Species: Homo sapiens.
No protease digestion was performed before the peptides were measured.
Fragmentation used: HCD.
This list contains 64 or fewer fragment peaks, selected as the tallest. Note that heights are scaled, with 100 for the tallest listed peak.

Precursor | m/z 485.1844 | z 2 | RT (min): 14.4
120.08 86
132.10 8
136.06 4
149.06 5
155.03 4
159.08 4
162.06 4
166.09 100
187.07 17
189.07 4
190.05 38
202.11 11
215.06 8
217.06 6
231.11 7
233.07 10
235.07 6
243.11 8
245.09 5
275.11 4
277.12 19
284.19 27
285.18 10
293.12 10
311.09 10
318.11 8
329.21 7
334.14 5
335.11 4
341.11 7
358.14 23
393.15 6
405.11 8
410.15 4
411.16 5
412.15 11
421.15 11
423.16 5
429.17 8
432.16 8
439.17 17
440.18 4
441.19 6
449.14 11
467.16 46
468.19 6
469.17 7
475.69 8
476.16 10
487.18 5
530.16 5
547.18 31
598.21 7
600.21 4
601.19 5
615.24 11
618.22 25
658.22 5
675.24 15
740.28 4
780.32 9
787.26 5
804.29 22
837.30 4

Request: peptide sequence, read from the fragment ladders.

Precursor (2+) at m/z 485.1844: neutral mass 968.354 Da.

Take a proton (1.007) as the start and read the b series from the N-terminus:
b1 190.05: +189.04 = M(+15.99) with the terminal +42.01
b2 318.11: +128.06 = Q
b3 432.16: +114.05 = N
b4 547.18: +115.02 = D
b5 618.22: +71.04 = A
b6 675.24: +57.02 = G
b7 804.29: +129.05 = E
Spacing between the final b ion and MH+ minus water: 147.06 = F

The peptide comes out as [Acetyl]-M[Oxidation]QNDAGEF, calculated mass 968.355 Da.

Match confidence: near certain
Marked peaks:
166.09 y1
780.32 y7
190.05 b1
318.11 b2
432.16 b3
547.18 b4
618.22 b5
675.24 b6
804.29 b7
277.12 y2-H2O
334.14 y3-H2O
530.16 b4-NH3
600.21 b5-H2O
601.19 b5-NH3
658.22 b6-NH3
740.28 b7-CH4SO
787.26 b7-NH3
162.06 a1
159.08 internal DA-CO
187.07 internal DA
243.11 internal QN
358.14 internal QND
429.17 internal QNDA
120.08 imm F